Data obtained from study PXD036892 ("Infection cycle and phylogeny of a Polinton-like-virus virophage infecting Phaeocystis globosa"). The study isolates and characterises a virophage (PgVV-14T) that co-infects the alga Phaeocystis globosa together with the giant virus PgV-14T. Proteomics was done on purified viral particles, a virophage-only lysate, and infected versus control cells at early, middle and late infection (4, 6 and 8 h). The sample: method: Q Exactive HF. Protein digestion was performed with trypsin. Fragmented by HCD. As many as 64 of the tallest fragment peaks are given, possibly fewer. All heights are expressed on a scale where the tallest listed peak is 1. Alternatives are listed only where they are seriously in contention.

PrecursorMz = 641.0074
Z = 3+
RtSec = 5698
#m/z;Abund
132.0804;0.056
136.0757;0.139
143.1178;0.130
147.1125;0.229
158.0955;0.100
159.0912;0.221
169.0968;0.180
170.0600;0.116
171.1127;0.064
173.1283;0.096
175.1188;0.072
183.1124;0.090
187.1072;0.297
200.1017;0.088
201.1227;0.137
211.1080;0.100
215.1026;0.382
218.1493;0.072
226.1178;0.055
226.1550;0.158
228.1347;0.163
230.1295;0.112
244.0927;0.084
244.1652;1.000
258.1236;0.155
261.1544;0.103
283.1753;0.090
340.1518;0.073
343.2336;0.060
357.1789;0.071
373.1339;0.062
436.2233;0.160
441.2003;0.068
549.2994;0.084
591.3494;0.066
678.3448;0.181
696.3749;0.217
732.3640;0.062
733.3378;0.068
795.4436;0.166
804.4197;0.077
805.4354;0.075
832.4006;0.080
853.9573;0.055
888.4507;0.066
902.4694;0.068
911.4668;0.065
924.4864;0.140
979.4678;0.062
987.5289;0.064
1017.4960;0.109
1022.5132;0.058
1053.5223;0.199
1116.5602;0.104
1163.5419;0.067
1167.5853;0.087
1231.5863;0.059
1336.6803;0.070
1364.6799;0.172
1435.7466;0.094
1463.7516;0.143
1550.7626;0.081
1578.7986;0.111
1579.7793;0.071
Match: VDVTGRPYVEVDTFVPK 99%
Elemental formula: C88H137N21O27; Cleavages seen: 10 of 16; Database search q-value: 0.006
Assignments: 147.1125 is y1, 244.1652 is y2, 343.2336 is y3, 591.3494 is y5, 805.4354 is y7, 804.4197 is y14²⁺, 853.9573 is y15²⁺, 911.4668 is y16²⁺, 215.1026 is b2, 888.4507 is b8, 987.5289 is b9, 1116.5602 is b10, 1578.7986 is b14, 226.1550 is y2-H2O, 902.4694 is y16-H2O²⁺, 436.2233 is b8-NH3²⁺, 187.1072 is a2, 136.0757 is Y immonium